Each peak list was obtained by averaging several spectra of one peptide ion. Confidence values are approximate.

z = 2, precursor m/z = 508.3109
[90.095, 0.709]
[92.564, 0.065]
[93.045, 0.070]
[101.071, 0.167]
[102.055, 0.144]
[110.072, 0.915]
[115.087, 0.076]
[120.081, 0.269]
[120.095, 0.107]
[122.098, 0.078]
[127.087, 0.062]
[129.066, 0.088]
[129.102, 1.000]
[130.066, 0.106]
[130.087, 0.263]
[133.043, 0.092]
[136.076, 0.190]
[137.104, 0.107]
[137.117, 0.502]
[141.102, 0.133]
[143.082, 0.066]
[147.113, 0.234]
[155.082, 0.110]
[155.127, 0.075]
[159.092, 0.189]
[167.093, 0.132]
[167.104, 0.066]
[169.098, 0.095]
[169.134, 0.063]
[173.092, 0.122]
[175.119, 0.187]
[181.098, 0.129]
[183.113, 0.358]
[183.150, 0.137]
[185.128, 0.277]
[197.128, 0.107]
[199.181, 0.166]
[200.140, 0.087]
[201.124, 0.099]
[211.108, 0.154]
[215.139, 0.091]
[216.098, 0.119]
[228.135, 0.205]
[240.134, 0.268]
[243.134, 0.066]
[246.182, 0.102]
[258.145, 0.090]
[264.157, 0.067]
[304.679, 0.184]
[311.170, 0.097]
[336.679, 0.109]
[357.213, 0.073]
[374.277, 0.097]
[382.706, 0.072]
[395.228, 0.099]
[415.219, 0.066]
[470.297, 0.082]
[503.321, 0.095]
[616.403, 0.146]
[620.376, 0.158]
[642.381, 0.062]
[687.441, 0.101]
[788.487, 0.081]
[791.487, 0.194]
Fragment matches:
102.055	immonium E
129.102	y1-H2O
130.087	y1-NH3
147.113	y1
200.140	a2
211.108	b2-NH3
228.135	b2
246.182	y2
311.170	b3-H2O
374.277	y3
503.321	y4
616.403	y5
687.441	y6
788.487	y7
Rank 1: LNTALEKVK - confident
Mods: none; Theoretical neutral mass: 1014.6073 Da; Matched intensity: 26%; Bonds covered: 7 of 8; Protein match: Putative ABC transporter arginine-binding protein 2 (artI, P30859); Position in protein: 220-228

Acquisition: Biological source: Escherichia coli. Ion dissociation was performed by HCD.